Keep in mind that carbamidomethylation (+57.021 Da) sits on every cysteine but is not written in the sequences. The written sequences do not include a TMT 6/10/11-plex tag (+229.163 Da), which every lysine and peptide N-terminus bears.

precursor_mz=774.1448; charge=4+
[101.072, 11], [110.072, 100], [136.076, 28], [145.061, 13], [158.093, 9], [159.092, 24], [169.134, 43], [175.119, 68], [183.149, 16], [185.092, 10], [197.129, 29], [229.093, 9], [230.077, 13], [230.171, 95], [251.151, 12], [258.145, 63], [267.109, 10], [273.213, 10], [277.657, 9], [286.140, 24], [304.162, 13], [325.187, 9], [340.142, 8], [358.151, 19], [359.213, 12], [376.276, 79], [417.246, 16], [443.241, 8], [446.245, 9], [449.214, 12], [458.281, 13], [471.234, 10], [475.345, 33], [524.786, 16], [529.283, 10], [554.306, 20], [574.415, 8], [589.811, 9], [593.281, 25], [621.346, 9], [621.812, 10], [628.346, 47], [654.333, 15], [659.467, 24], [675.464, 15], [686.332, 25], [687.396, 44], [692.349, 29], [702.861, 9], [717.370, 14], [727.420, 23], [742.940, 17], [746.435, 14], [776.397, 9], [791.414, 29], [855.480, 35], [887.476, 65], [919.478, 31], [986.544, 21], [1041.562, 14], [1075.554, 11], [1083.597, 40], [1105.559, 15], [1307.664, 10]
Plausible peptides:
  ESM[Oxidation]VVQWHEPINNGGSPVIGYHLER (0.99)
Theoretical neutral mass: 3092.5341 Da | Precursor mass error: +5.2 ppm | Intensity explained: 65% | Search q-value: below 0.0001 | Protein match: Titin (Ttn, A2ASS6) | Organism: Mus musculus | Precursor neutral mass: 3092.550 Da
Interpreted peaks: y1 +R at 175.119, y2 +E at 304.162, y3 +L at 417.246, y4 +H at 554.306, y4 2+ at 277.657, y5 +Y at 717.370, y7 +IG at 887.476, y8 +V at 986.544, y9 +P at 1083.597, b1 +E at 359.213, b2 +S at 446.245, b3 +M[Oxidation] at 593.281, b4 +V at 692.349, b5 +V at 791.414, b6 +Q at 919.478, b7 +W at 1105.559, b8 2+ +H at 621.812, b9 2+ +E at 686.332, y1-NH3 at 158.093, b3-CH4SO at 529.283, b5-CH4SO at 727.420, b6-CH4SO at 855.480, b7-CH4SO at 1041.562, b9-CH4SO at 1307.664, internal GS at 145.061, internal PV-CO at 169.134, internal SP at 185.092, internal PV at 197.129, internal NN at 229.093, internal HL at 251.151, internal HE at 267.109, internal PIN at 325.187, internal GYH at 358.151, internal IGYH at 471.234, immonium Q at 101.072, immonium H at 110.072, immonium Y at 136.076, immonium W at 159.092, intact tag at 230.171

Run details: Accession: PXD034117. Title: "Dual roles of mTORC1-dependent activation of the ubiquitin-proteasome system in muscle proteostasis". The sample was taken from Mus musculus. The proteins underwent trypsin digestion. Measured on Q Exactive HF.